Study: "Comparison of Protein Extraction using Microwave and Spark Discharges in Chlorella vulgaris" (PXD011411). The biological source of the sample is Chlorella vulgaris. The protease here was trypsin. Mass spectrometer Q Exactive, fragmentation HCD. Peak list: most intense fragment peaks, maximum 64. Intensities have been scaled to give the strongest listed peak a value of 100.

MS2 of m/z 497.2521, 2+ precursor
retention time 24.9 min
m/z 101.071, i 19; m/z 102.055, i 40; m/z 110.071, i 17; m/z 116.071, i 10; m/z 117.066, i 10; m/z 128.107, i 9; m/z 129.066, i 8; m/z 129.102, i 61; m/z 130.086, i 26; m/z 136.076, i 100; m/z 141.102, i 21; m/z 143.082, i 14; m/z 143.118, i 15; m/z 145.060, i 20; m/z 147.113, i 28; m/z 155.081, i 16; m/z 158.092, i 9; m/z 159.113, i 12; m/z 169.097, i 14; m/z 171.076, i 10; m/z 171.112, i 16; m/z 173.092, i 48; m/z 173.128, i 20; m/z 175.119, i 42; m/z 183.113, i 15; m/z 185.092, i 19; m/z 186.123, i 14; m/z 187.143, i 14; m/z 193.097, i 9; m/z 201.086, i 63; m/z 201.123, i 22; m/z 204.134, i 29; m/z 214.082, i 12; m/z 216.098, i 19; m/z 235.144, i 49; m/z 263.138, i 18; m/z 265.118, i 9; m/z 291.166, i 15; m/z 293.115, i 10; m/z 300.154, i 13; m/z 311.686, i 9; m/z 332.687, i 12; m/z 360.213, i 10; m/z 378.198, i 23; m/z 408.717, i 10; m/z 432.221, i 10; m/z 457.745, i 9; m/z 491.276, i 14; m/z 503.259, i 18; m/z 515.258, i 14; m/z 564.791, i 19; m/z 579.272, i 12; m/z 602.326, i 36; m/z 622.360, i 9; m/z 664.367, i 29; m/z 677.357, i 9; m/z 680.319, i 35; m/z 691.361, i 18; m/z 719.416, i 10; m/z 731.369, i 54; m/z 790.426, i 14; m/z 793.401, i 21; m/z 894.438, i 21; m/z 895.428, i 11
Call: VYEVAQER - 99%
Theoretical neutral mass: 992.4927 Da; Precursor error: -3.1 ppm; Matched intensity: 32%; Backbone bonds with an ion: 6 of 7; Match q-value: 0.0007; Protein: Eukaryotic translation initiation factor 3 subunit G (D9Q98_000426, A0A9D4TYA9); Location: 60-67; Protein's organism: Chlorella vulgaris; Measured neutral mass: 992.490 Da
Fragment ions:
imm(Q): 101.071
imm(E): 102.055
imm(Y): 136.076
y1-NH3: 158.092
y1: 175.119
a2: 235.144
b2: 263.138
int EVA: 300.154
y3: 432.221
y4: 503.259
y5: 602.326
y6: 731.369
y7: 894.438